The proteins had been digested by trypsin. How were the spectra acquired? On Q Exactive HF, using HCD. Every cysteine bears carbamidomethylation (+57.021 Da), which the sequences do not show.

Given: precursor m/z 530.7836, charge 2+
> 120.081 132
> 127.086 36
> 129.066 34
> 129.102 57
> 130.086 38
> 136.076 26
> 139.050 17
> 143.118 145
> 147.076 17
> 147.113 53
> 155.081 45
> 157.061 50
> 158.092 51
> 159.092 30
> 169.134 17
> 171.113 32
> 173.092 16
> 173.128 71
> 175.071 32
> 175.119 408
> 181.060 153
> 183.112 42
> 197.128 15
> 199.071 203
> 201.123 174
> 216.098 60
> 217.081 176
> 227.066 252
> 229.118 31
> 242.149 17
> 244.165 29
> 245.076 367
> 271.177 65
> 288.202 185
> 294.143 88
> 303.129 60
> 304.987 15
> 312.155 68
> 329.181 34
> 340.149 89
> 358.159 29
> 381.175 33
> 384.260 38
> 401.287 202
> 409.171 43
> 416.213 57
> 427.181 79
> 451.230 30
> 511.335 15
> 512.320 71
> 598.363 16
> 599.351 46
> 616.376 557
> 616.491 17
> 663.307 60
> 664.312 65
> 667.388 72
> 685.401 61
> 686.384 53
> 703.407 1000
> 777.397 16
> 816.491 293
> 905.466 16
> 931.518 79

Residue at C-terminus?
It is arginine (R).

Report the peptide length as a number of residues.
Residue count: 9.

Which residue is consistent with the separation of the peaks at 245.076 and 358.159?
The match is leucine or isoleucine (L/I): gap 113.083, residue mass 113.084.

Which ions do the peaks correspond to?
{"175.119": "y1 +R", "288.202": "y2 +L", "401.287": "y3 +L", "616.376": "y5 +SQ", "703.407": "y6 +S", "816.491": "y7 +L", "931.518": "y8 +D", "245.076": "b2 +ED", "358.159": "b3 +L", "158.092": "y1-NH3", "271.177": "y2-NH3", "384.260": "y3-NH3", "511.335": "y4-H2O", "512.320": "y4-NH3", "598.363": "y5-H2O", "599.351": "y5-NH3", "685.401": "y6-H2O", "686.384": "y6-NH3", "227.066": "b2-H2O", "340.149": "b3-H2O", "427.181": "b4-H2O", "217.081": "a2", "147.076": "int SS-CO", "157.061": "int SS-H2O", "173.128": "int LS-CO", "175.071": "int SS", "183.112": "int LS-H2O", "201.123": "int LS", "216.098": "int SQ", "229.118": "int DL", "242.149": "int QL", "303.129": "int SSQ", "329.181": "int SQL", "416.213": "int LSSQ"}

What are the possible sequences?
EDLSSQLLR 99%

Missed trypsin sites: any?
Missed cleavages: none.